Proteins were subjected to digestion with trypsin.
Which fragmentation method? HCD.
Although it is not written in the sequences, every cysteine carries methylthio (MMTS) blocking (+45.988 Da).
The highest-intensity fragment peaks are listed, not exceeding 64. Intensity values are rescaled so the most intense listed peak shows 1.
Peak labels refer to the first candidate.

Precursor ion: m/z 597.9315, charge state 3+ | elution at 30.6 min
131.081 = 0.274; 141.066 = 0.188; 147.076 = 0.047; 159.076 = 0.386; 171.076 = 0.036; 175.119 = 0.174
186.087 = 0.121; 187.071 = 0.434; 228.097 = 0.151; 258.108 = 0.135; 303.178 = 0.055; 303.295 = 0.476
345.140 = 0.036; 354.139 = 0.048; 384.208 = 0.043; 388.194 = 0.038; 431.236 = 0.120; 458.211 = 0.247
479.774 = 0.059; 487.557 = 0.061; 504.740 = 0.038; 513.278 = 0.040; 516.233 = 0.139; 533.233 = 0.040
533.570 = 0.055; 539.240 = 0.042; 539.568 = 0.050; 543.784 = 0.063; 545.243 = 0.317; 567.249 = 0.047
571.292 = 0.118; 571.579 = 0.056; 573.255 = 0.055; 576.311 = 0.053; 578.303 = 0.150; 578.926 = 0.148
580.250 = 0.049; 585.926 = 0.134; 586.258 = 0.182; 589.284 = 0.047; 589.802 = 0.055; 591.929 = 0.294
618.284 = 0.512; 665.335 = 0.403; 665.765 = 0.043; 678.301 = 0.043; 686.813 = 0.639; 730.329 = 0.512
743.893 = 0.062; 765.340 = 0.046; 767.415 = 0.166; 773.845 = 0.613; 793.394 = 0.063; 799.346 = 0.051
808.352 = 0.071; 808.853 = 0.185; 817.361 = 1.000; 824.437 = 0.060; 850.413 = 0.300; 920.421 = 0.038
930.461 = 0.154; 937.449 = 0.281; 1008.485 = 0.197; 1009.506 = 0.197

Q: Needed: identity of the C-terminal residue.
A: Arginine, R.

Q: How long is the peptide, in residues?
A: 16 amino acid residues.

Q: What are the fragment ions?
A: 175.119 -> y1 +R, 576.311 -> y5, 930.461 -> y8 +PQE, 543.784 -> y9 2+ +R, 618.284 -> y10 2+ +C, 686.813 -> y11 2+ +H, 730.329 -> y12 2+ +S, 773.845 -> y13 2+ +S, 516.233 -> y13 3+, 817.361 -> y14 2+ +S, 545.243 -> y14 3+, 578.926 -> y15 3+ +T, 159.076 -> b2 +GT, 665.765 -> b12 2+, 678.301 -> y11-NH3 2+, 808.352 -> y14-H2O 2+, 808.853 -> y14-NH3 2+, 141.066 -> b2-H2O, 228.097 -> b3-H2O, 131.081 -> a2, 591.929 -> parent-H2O 3+, 258.108 -> int QE

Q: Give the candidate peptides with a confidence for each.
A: GTSSSHCRPQENISSR
Match probability: 99%